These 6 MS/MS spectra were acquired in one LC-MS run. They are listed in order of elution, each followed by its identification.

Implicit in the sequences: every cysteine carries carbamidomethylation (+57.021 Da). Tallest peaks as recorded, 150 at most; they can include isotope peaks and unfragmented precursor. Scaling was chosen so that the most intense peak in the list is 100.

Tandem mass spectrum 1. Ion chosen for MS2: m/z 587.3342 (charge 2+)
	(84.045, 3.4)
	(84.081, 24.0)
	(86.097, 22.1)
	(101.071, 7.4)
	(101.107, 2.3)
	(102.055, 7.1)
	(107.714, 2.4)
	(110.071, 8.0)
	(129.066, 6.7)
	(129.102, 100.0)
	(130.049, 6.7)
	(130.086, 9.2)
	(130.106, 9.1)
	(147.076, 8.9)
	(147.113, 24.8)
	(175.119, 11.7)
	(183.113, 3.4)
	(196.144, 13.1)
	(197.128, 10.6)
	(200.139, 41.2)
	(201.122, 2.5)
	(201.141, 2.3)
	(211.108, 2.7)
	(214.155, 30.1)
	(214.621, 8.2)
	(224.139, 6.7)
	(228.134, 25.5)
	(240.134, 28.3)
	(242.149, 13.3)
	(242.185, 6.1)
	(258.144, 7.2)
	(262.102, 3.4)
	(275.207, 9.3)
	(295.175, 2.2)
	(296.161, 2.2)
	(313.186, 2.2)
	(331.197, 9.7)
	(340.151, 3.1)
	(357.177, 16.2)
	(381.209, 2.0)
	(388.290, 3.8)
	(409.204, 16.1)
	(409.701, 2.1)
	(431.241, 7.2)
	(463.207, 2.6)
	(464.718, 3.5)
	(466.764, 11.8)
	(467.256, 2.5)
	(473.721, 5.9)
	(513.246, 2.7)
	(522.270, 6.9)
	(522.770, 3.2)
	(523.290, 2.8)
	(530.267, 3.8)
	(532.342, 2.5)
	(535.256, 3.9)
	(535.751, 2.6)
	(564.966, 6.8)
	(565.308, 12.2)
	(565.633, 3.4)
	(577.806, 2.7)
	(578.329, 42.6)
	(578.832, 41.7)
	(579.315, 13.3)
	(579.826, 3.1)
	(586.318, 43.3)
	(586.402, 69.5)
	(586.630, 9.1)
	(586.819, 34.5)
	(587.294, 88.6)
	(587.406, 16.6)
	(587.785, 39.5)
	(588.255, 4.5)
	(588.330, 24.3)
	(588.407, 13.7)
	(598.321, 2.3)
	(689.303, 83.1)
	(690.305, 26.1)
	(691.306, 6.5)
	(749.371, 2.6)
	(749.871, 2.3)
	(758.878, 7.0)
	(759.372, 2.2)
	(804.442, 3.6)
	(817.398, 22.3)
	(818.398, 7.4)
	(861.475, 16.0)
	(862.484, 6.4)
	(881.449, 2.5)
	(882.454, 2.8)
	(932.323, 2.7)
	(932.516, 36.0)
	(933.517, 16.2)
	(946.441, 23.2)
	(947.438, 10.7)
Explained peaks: 147.11: y1 | 275.21: y2 | 388.29: y3 | 532.34: y5 | 861.48: y9 | 431.24: y9^2+ | 932.52: y10 | 466.76: y10^2+ | 242.15: b2 | 313.19: b3 | 129.10: y1-H2O | 130.09: y1-NH3 | 224.14: b2-H2O | 295.18: b3-H2O | 296.16: b3-NH3 | 881.45: b10-H2O | 101.07: a1 | 214.16: a2 | 578.33: parent-H2O^2+ | 240.13: internal SGL-H2O | 258.14: internal SGL | 84.05: immonium Q-NH3 | 84.08: immonium K-NH3 | 86.10: immonium L/I | 101.11: immonium K | 130.11: y1-H2O iso1 | 578.83: parent-H2O^2+ iso1 | 862.48: y9 iso1 | 882.45: b10-H2O iso1 | 933.52: y10 iso1
Possible peptides:
1) QIAGGSQSGLKK [0.99]
Elemental formula: C49H88N16O17 | Precursor mass error: +2.1 ppm
Another precursor seems to contribute: NLEKPECQR (2+, m/z 587.29): 175.12: y1 | 228.13: b2 | 357.18: b3 | 463.21: y3 | 689.30: y5 | 817.40: y6 | 946.44: y7

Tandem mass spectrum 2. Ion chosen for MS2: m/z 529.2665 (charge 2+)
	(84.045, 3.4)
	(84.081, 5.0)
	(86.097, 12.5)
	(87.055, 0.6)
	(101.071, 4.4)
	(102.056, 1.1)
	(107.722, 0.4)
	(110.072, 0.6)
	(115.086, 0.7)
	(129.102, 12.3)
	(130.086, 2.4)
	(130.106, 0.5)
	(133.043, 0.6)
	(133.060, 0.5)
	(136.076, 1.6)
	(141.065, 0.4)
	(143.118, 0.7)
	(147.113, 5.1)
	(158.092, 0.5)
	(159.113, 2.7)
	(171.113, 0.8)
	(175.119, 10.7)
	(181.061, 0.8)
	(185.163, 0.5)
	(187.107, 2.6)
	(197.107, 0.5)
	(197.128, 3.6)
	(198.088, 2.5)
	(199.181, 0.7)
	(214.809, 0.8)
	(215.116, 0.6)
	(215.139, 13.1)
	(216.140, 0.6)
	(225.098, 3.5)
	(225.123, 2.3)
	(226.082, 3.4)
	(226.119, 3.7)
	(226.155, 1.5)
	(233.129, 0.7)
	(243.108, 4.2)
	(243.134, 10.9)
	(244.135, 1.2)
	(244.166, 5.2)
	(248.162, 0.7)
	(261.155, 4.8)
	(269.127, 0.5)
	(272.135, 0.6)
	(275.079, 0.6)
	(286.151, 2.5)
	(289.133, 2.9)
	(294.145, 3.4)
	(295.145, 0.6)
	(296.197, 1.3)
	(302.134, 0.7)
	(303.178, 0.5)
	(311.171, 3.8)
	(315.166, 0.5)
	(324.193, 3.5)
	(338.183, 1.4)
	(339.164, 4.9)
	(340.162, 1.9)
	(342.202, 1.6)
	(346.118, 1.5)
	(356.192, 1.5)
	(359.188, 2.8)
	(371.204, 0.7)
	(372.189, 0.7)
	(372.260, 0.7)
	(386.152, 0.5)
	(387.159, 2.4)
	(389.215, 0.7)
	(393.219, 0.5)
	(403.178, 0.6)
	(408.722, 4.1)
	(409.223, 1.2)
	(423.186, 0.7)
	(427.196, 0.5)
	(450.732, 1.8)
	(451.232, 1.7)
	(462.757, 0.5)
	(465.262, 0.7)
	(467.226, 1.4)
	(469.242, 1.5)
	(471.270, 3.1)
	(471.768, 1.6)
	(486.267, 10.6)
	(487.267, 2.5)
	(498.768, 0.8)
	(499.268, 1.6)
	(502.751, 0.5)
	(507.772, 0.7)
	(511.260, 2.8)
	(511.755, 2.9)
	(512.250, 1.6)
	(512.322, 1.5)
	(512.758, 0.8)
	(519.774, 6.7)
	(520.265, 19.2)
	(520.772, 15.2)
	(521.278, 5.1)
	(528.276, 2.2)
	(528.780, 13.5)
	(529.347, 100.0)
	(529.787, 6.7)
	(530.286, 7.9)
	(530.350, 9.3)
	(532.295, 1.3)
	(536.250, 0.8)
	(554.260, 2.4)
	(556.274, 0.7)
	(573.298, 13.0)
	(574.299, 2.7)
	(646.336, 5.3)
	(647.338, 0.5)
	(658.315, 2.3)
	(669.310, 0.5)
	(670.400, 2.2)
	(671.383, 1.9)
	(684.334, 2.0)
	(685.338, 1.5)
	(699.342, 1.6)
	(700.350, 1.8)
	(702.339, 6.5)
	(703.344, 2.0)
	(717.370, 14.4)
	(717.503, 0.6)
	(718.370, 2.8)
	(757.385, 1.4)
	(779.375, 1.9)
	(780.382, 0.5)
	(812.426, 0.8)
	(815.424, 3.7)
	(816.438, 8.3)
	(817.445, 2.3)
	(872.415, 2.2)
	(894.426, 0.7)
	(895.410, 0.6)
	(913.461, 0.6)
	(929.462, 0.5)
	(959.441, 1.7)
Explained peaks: 147.11: y1 | 261.16: y2 | 389.22: y3 | 486.27: y4 | 573.30: y5 | 702.34: y6 | 815.42: y7 | 929.46: y8 | 243.11: b2 | 356.19: b3 | 129.10: y1-H2O | 130.09: y1-NH3 | 371.20: y3-H2O | 372.19: y3-NH3 | 469.24: y4-NH3 | 556.27: y5-NH3 | 684.33: y6-H2O | 225.10: b2-H2O | 226.08: b2-NH3 | 338.18: b3-H2O | 339.16: b3-NH3 | 467.23: b4-H2O | 554.26: b5-H2O | 101.07: a1 | 215.12: a2 | 520.27: parent-H2O^2+ | 340.16: internal PQN | 84.05: immonium E-H2O | 84.08: immonium K-NH3 | 86.10: immonium L/I | 87.06: immonium N | 102.06: immonium E | 130.11: y1-H2O iso1 | 487.27: y4 iso1 | 574.30: y5 iso1 | 685.34: y6-H2O iso1 | 703.34: y6 iso1
Possible peptides:
1) QNLESPQNK [0.99]
Elemental formula: C43H72N14O17 | Precursor mass error: -1.5 ppm
Another precursor seems to contribute: ELVANCKPK (2+, m/z 529.79): 243.13: b2 | 244.17: y2 | 342.20: b3 | 372.26: y3 | 646.34: y5 | 717.37: y6 | 816.44: y7

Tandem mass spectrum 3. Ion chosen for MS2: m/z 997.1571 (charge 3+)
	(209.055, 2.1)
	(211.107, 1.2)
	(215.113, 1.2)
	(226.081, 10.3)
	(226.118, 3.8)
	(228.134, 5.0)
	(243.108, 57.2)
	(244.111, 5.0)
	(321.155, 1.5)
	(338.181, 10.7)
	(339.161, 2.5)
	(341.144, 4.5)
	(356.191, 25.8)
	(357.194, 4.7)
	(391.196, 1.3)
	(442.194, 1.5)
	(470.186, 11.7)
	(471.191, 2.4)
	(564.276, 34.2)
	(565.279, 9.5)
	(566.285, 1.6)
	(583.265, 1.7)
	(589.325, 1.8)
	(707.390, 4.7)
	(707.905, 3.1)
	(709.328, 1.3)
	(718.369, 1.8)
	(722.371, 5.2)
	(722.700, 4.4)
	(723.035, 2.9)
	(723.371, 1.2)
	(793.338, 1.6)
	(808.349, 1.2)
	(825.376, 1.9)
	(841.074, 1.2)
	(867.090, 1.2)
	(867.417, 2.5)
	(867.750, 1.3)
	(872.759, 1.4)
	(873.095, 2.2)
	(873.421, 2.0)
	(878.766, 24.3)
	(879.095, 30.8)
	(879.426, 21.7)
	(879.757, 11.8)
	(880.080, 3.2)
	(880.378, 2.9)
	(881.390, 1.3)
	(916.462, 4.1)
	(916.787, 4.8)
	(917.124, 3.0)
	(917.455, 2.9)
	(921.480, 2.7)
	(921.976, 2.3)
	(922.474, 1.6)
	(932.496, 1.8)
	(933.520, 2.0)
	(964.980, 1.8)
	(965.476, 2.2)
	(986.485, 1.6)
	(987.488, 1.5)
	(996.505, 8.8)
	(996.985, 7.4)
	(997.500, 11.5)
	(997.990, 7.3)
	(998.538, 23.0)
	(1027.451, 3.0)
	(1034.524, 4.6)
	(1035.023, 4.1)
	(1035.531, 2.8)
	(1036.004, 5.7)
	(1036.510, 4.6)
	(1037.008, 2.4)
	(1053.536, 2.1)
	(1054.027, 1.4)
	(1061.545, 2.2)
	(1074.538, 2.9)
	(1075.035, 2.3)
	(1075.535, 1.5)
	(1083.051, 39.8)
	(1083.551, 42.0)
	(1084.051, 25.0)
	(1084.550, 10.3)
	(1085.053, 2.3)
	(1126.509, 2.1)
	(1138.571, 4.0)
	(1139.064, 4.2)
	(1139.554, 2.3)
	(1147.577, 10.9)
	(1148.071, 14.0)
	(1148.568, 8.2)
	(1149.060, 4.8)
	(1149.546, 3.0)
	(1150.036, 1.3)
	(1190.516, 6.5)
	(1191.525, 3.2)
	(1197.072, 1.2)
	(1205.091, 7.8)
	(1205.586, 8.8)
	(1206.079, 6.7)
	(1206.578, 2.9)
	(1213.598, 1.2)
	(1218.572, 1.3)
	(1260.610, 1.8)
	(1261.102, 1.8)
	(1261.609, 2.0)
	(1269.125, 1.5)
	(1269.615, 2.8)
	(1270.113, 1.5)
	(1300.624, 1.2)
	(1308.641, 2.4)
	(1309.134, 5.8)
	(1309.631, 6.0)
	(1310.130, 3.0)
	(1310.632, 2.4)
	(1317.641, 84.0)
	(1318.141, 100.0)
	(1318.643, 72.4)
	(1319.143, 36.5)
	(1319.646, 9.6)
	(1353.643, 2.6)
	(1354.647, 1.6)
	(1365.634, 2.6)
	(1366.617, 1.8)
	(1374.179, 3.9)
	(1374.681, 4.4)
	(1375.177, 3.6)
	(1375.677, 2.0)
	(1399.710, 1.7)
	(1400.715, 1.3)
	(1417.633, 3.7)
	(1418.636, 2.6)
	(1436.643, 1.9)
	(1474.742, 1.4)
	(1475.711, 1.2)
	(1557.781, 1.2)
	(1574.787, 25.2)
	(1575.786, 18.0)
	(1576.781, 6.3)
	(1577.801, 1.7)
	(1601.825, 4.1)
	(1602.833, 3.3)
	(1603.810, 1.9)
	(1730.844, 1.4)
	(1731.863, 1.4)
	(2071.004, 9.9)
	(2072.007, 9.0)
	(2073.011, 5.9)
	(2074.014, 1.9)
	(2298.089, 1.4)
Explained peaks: 338.18: y2 | 564.28: y4 | 921.48: y15^2+ | 1034.52: y17^2+ | 1083.05: y18^2+ | 1147.58: y19^2+ | 1205.09: y20^2+ | 1269.13: y21^2+ | 1317.64: y22^2+ | 878.77: y22^3+ | 1374.18: y23^2+ | 916.46: y23^3+ | 243.11: b2 | 356.19: b3 | 825.38: b7 | 1213.60: b21^2+ | 321.16: y2-NH3 | 1074.54: y18-NH3^2+ | 1138.57: y19-H2O^2+ | 1260.61: y21-NH3^2+ | 1308.64: y22-H2O^2+ | 1309.13: y22-NH3^2+ | 226.08: b2-NH3 | 339.16: b3-NH3 | 808.35: b7-NH3 | 215.11: a2 | 226.12: internal PQ | 341.14: internal PQD | 470.19: internal PQDE | 244.11: b2 iso1 | 357.19: b3 iso1 | 471.19: internal PQDE iso1 | 565.28: y4 iso1 | 566.29: y4 iso2 | 879.10: y22^3+ iso1 | 879.43: y22^3+ iso2 | 879.76: y22^3+ iso3 | 921.98: y15^2+ iso1 | 922.47: y15^2+ iso2 | 1035.02: y17^2+ iso1 | 1035.53: y17^2+ iso2 | 1075.04: y18-NH3^2+ iso1 | 1075.54: y18-NH3^2+ iso2 | 1083.55: y18^2+ iso1 | 1084.05: y18^2+ iso2 | 1084.55: y18^2+ iso3 | 1139.06: y19-H2O^2+ iso1 | 1148.07: y19^2+ iso1 | 1148.57: y19^2+ iso2 | 1149.06: y19^2+ iso3 | 1205.59: y20^2+ iso1 | 1206.08: y20^2+ iso2 | 1206.58: y20^2+ iso3 | 1261.10: y21-NH3^2+ iso1 | 1261.61: y21-NH3^2+ iso2 | 1309.63: y22-NH3^2+ iso1 | 1310.13: y22-NH3^2+ iso2 | 1310.63: y22-NH3^2+ iso3 | 1318.14: y22^2+ iso1 | 1318.64: y22^2+ iso2 | 1319.14: y22^2+ iso3 | 1374.68: y23^2+ iso1 | 1375.18: y23^2+ iso2 | 1375.68: y23^2+ iso3
Possible peptides:
1) NQIPQDEPPETHNESIVIIRDPEYR [0.90]
Elemental formula: C129H201N37O45 | Precursor mass error: -2.8 ppm

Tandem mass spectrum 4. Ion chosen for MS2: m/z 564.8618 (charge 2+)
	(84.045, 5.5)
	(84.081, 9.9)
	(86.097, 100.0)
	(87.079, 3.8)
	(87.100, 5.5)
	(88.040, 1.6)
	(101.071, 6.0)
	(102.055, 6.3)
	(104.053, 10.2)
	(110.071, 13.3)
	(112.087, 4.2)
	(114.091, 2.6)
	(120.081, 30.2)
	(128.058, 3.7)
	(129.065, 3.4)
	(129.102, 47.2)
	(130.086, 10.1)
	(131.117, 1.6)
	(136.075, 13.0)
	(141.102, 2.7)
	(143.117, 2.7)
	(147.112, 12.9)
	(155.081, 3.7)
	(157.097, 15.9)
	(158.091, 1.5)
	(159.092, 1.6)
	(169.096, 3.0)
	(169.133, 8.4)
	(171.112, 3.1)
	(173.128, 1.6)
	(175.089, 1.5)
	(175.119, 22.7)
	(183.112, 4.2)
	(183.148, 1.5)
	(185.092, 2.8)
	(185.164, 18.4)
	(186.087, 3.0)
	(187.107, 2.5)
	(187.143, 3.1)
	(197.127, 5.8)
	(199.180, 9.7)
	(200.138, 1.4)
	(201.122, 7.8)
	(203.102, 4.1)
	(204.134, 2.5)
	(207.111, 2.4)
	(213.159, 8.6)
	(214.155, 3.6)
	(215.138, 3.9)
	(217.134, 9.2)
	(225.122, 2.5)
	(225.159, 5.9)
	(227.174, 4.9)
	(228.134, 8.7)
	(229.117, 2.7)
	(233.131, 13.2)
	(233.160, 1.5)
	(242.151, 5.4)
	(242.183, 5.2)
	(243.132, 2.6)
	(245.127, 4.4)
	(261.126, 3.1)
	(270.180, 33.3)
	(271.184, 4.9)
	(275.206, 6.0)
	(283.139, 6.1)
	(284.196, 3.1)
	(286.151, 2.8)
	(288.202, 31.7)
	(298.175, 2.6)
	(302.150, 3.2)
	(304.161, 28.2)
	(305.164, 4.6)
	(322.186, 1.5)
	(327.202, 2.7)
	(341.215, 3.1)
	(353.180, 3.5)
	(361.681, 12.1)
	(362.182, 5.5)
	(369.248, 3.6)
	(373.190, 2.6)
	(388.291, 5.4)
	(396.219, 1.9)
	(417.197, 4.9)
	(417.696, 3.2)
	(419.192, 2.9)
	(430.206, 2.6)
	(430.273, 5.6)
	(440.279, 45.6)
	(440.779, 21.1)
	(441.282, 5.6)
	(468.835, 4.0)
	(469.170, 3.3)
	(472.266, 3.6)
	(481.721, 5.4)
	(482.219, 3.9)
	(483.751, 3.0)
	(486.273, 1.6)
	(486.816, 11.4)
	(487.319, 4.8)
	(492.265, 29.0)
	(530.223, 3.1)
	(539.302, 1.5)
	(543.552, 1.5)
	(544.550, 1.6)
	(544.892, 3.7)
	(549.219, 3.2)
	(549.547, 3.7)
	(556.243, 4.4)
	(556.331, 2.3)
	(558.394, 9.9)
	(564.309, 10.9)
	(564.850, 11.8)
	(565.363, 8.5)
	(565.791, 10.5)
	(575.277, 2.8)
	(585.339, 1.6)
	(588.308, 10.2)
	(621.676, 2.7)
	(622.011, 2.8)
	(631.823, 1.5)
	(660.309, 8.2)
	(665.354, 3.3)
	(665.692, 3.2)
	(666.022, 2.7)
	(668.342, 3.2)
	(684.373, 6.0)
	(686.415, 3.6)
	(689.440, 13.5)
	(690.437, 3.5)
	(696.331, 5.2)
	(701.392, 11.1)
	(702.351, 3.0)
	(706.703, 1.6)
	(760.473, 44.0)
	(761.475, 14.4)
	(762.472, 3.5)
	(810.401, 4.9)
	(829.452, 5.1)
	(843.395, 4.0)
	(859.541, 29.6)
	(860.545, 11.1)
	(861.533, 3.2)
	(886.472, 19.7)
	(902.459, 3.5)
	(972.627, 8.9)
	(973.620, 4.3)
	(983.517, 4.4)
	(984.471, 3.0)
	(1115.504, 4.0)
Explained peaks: 147.11: y1 | 275.21: y2 | 388.29: y3 | 558.39: y5 | 689.44: y6 | 760.47: y7 | 859.54: y8 | 430.27: y8^2+ | 972.63: y9 | 486.82: y9^2+ | 157.10: b2 | 270.18: b3 | 369.25: b4 | 130.09: y1-NH3 | 129.10: a2 | 242.18: a3 | 143.12: internal VA-CO | 171.11: internal VA | 185.16: internal VI-CO | 199.18: internal IL-CO | 213.16: internal VI | 227.17: internal IL | 284.20: internal IVA | 373.19: internal AMGI | 84.08: immonium K-NH3 | 86.10: immonium L/I | 104.05: immonium M | 87.10: immonium L/I iso1 | 271.18: b3 iso1 | 487.32: y9^2+ iso1 | 690.44: y6 iso1 | 761.48: y7 iso1 | 762.47: y7 iso2 | 860.55: y8 iso1
Possible peptides:
1) GVIVAMGILKK [0.99]
Elemental formula: C52H97N13O12S | Precursor mass error: -0.9 ppm
Another precursor seems to contribute: FPGQLNADLR (2+, m/z 565.80): 175.12: y1 | 245.13: b2 | 288.20: y2 | 302.15: b3 | 430.21: b4 | 588.31: y5 | 701.39: y6 | 829.45: y7 | 843.40: b8 | 886.47: y8

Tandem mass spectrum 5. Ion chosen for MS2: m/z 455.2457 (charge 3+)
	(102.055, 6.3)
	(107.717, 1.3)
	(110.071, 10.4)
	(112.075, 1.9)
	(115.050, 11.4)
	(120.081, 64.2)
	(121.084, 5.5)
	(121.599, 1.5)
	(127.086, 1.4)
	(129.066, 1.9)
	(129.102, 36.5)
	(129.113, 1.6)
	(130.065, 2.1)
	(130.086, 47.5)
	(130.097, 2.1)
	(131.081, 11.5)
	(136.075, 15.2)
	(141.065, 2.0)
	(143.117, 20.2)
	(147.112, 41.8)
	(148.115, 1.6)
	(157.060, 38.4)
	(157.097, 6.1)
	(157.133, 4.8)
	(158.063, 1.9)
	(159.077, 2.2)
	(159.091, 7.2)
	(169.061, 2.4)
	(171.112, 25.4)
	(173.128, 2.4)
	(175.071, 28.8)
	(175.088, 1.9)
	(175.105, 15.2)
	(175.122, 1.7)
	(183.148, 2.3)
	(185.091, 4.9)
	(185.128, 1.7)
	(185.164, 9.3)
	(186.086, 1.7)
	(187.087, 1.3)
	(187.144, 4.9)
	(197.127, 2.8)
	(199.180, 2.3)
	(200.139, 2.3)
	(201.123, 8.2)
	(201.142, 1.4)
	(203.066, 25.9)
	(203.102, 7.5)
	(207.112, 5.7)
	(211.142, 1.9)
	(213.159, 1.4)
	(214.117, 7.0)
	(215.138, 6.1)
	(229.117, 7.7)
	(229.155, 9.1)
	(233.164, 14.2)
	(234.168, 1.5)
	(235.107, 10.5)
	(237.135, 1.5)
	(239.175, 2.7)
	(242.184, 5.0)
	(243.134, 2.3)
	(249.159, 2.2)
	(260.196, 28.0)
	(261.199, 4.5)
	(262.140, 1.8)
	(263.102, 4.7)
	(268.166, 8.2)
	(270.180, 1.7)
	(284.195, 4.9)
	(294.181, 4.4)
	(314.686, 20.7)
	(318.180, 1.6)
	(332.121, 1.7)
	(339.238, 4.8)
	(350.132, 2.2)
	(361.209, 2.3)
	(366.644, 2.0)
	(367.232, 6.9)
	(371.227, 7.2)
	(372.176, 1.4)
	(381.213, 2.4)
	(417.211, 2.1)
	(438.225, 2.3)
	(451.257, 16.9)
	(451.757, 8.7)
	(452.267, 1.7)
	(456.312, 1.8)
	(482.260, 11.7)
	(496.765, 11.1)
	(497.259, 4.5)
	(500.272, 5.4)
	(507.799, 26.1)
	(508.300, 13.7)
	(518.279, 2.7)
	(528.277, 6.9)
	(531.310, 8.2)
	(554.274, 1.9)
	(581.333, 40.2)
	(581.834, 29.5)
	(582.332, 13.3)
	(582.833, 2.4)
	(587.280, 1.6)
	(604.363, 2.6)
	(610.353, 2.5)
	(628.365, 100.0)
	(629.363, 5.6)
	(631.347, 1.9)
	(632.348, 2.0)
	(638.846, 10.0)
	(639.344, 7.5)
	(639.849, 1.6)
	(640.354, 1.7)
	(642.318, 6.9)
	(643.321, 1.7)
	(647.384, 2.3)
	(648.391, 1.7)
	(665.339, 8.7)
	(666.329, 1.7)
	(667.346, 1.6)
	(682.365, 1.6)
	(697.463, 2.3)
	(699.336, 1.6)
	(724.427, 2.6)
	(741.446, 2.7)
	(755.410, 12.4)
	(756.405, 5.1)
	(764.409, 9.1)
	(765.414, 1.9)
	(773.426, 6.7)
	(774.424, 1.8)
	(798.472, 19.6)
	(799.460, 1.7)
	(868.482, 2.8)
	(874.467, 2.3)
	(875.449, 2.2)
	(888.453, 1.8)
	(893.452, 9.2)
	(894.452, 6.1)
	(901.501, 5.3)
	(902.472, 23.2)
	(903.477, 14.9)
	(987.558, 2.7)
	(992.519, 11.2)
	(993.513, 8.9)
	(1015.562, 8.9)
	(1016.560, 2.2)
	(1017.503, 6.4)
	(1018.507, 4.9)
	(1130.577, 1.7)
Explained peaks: 147.11: y1 | 260.20: y2 | 518.28: y4 | 901.50: y7 | 451.26: y7^2+ | 507.80: y8^2+ | 581.33: y9^2+ | 638.85: y10^2+ | 203.07: b2 | 350.13: b3 | 129.10: y1-H2O | 130.09: y1-NH3 | 242.18: y2-H2O | 371.23: y3-H2O | 500.27: y4-H2O | 332.12: b3-H2O | 175.07: a2 | 682.37: parent^2+ | 372.18: internal IEE | 528.28: internal RIEE | 102.06: immonium E | 120.08: immonium F | 129.11: immonium R | 121.08: immonium F iso1 | 148.12: y1 iso1 | 261.20: y2 iso1 | 451.76: y7^2+ iso1 | 508.30: y8^2+ iso1 | 581.83: y9^2+ iso1 | 582.33: y9^2+ iso2 | 582.83: y9^2+ iso3 | 639.34: y10^2+ iso1 | 639.85: y10^2+ iso2 | 640.35: y10^2+ iso3
Possible peptides:
1) SDFINRIEELK [0.99]
Elemental formula: C60H98N16O20 | Precursor mass error: +0.7 ppm | Source protein: Mesencephalic astrocyte-derived neurotrophic factor homolog (A0A7M7GE03)

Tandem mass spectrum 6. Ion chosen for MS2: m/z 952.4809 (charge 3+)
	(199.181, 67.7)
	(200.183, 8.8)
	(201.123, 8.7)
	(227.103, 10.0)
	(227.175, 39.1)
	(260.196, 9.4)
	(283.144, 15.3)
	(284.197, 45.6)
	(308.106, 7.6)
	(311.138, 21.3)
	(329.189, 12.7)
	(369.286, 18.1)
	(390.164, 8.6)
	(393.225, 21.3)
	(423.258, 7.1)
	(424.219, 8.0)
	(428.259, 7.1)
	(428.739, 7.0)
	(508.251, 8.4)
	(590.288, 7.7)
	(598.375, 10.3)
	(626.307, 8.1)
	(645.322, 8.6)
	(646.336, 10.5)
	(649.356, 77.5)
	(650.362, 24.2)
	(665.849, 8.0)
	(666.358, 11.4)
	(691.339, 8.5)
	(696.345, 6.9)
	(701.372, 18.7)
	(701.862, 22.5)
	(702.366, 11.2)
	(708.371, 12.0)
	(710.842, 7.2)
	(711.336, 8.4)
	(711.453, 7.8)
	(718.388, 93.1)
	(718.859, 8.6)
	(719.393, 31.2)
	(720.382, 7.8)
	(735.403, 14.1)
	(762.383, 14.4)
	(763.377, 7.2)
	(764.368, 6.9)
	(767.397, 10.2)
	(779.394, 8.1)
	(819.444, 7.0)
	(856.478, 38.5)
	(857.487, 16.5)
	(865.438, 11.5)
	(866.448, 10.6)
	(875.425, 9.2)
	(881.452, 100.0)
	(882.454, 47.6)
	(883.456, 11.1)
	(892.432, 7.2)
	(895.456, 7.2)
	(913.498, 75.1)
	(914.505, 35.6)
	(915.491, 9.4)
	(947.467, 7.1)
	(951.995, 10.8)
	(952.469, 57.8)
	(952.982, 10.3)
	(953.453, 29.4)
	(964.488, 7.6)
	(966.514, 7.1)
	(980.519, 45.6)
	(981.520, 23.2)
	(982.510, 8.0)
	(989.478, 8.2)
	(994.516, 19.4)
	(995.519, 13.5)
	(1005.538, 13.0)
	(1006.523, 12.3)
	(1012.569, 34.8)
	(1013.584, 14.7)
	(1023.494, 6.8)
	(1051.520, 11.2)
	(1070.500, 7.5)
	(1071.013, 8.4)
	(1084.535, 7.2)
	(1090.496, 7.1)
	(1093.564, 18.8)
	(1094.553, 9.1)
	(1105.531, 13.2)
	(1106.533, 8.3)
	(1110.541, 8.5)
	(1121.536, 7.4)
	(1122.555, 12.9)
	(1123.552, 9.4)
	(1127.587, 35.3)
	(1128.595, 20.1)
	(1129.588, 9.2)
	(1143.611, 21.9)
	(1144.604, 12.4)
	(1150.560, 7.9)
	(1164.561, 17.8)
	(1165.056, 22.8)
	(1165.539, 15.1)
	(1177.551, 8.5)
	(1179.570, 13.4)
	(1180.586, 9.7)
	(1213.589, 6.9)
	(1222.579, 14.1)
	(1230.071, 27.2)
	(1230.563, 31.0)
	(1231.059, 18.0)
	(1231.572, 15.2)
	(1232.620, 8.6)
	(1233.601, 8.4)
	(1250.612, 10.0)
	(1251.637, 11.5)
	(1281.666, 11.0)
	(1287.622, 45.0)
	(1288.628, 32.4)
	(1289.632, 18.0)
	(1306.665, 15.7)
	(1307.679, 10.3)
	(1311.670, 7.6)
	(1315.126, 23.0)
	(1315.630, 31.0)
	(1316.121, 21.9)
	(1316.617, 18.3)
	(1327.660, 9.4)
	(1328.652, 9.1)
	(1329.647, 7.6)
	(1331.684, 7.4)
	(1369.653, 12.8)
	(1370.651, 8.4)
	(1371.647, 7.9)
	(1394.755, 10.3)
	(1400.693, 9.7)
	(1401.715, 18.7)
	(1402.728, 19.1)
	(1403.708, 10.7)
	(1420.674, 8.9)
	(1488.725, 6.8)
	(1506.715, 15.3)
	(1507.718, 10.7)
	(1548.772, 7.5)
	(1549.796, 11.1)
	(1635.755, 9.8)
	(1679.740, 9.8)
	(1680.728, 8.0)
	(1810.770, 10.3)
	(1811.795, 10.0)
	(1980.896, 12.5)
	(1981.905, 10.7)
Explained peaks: 260.20: y2 | 423.26: y3 | 649.36: y5 | 865.44: y7 | 964.49: y8 | 1222.58: y10 | 1369.65: y11 | 1506.72: y12 | 1635.76: y13 | 1070.50: y17^2+ | 1164.56: y19^2+ | 1230.07: y20^2+ | 1315.13: y22^2+ | 227.18: b2 | 284.20: b3 | 424.22: y7-H2O^2+ | 947.47: y8-NH3 | 1331.68: b12-H2O | 199.18: a2 | 952.47: parent^3+ | 390.16: internal PEY | 200.18: a2 iso1 | 650.36: y5 iso1 | 866.45: y7 iso1 | 1165.06: y19^2+ iso1 | 1230.56: y20^2+ iso1 | 1231.06: y20^2+ iso2 | 1231.57: y20^2+ iso3 | 1315.63: y22^2+ iso1 | 1316.12: y22^2+ iso2 | 1316.62: y22^2+ iso3 | 1370.65: y11 iso1 | 1371.65: y11 iso2 | 1507.72: y12 iso1
Possible peptides:
1) LIGIMSTYDLLEHFEEVTDPEYLK [0.90]
Elemental formula: C131H199N27O42S | Precursor mass error: +7.8 ppm | Source protein: Alpha-2-macroglobulin receptor-associated protein (100119341, A0A7M7M730)

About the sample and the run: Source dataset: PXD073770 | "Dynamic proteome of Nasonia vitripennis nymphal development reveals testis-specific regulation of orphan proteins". The sample comes from Nasonia vitripennis. Enzyme used for proteolysis: trypsin. The experiment used Q Exactive HF as its mass spectrometer.